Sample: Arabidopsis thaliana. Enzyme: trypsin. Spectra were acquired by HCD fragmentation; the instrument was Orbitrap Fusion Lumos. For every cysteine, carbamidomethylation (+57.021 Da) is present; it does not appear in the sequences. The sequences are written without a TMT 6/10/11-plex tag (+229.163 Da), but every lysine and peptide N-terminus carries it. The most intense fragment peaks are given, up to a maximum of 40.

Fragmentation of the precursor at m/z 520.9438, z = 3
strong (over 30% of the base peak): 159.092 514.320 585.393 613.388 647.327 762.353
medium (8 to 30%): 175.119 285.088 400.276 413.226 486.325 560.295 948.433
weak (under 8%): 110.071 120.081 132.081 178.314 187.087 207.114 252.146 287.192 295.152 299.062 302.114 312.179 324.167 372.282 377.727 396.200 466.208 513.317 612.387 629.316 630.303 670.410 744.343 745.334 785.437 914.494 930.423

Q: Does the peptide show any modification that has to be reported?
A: No reportable modification.

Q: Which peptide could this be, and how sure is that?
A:
#1 GLNVWDSFTHR, probability 0.99

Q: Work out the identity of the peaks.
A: immonium H 110.071; immonium F 120.081; immonium W 159.092; y1 175.119; y3²⁺ 207.114; b1 287.192; y2-NH3 295.152; int. WD 302.114; y2 312.179; y5²⁺ 324.167; a2 372.282; y3-NH3 396.200; b2 400.276; y3 413.226; y7-NH3²⁺ 466.208; a3 486.325; b3 514.320; y4 560.295; a4 585.393; b4 613.388; y5-H2O 629.316; y5-NH3 630.303; y5 647.327; y6-H2O 744.343; y6-NH3 745.334; y6 762.353; b6 914.494; y7-H2O 930.423; y7 948.433

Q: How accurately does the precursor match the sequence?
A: The calculated m/z equals 520.9422; accordingly, the error equals +3.1 ppm.

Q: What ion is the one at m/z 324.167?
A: The ion observed at m/z 324.167 is y5²⁺. It represents the last 5 residues (SFTHR), charge 2+.

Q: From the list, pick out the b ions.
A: b1, b2, b3, b4 and b6.

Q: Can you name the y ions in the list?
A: y1, y2, y3, y4, y5, y6 and y7.